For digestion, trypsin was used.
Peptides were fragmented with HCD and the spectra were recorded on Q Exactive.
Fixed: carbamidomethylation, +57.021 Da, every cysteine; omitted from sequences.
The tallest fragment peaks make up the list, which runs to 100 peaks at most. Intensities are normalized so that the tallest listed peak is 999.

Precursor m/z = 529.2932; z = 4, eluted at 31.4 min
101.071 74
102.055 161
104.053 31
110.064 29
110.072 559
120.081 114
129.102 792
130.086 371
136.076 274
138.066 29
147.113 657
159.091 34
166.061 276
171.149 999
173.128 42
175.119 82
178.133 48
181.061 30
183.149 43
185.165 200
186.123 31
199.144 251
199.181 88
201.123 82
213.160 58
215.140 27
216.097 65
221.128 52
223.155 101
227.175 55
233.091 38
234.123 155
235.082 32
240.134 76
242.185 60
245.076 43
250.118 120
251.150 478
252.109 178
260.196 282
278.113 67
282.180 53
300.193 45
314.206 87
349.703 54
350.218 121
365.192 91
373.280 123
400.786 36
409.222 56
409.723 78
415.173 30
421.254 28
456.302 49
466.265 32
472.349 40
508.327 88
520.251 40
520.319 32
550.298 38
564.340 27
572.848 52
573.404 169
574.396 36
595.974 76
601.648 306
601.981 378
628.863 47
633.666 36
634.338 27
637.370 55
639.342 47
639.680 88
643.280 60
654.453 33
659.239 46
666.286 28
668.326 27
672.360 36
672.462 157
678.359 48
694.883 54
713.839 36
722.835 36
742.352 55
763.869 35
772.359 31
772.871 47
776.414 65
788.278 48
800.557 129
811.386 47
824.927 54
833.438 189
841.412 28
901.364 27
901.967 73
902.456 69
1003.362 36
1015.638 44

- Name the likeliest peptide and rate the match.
  VVIHNYDEESQKVTVLLK (prob. 99%)

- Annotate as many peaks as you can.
  101.071 -> immonium Q, 102.055 -> immonium E, 110.072 -> immonium H, 129.102 -> y1-H2O, 130.086 -> y1-NH3, 136.076 -> immonium Y, 147.113 -> y1, 171.149 -> a2, 173.128 -> int VT-CO, 185.165 -> int VI-CO, 199.144 -> b2, 199.181 -> int LL-CO, 201.123 -> int VT, 213.160 -> int VI, 216.097 -> int SQ, 223.155 -> int IH-CO, 227.175 -> int LL, 242.185 -> y2-H2O, 245.076 -> int DE, 250.118 -> int NY-CO, 251.150 -> int IH, 252.109 -> int HN, 260.196 -> y2, 278.113 -> int NY, 282.180 -> int VTV-H2O, 300.193 -> int VTV, 314.206 -> int TVL, 350.218 -> int VIH, 365.192 -> int IHN, 373.280 -> y3, 400.786 -> y7++, 415.173 -> int HNY, 456.302 -> y8-NH3++, 472.349 -> y4, 508.327 -> y9++, 564.340 -> y10-NH3++, 572.848 -> y10++, 601.648 -> y15+++, 601.981 -> y15+++ iso1, 628.863 -> y11-NH3++, 637.370 -> y11++, 639.342 -> y16+++, 639.680 -> y16+++ iso1, 654.453 -> y6-H2O, 672.360 -> y17+++, 672.462 -> y6, 694.883 -> y12++, 776.414 -> y13++, 800.557 -> y7, 824.927 -> y14-NH3++, 833.438 -> y14++, 841.412 -> b7, 901.967 -> y15++

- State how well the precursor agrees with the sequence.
  That is an error of +0.8 ppm, since the calculated m/z is 529.2928.